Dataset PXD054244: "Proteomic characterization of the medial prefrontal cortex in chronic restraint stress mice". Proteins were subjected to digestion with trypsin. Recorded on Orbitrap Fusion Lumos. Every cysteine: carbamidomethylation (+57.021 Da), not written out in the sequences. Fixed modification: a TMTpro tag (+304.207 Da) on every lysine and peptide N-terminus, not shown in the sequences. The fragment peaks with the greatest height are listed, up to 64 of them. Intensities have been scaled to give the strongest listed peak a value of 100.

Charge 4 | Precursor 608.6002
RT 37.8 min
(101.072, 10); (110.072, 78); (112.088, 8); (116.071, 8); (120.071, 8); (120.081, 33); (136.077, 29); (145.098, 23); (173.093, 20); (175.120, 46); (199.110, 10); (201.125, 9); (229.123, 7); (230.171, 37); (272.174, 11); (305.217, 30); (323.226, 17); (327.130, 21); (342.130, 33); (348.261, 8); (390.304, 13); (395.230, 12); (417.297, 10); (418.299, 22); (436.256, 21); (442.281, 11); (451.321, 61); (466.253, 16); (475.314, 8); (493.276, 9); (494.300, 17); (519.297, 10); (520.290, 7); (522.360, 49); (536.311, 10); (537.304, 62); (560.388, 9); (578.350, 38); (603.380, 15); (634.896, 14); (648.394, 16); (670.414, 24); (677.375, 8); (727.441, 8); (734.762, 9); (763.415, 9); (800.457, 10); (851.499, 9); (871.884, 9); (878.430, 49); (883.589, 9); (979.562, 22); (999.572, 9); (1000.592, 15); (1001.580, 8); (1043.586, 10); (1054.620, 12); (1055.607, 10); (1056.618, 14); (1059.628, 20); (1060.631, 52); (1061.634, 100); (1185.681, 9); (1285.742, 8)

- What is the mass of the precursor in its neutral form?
  2430.372 Da, calculated as (m/z − 1.00728) × 4.

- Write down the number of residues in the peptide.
  It has 17 residues.

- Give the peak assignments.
    175.120 y1
  466.253 y4
  578.350 y8++
  634.896 y9++
  670.414 y10++
  436.256 b1
  537.304 b2
  878.430 b5
  519.297 b2-H2O
  342.130 internal-PED
  110.072 imm H
  112.088 imm R-NH3
  305.217 cleaved tag

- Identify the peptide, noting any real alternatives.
  MTPEDLTAIGVTKPGHR - near certain, 99%

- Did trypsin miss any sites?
  The peptide contains none.

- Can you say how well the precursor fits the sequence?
  Against the calculated m/z of 608.5960, the error is +6.9 ppm.

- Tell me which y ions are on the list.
  y1, y4, y8, y9 and y10.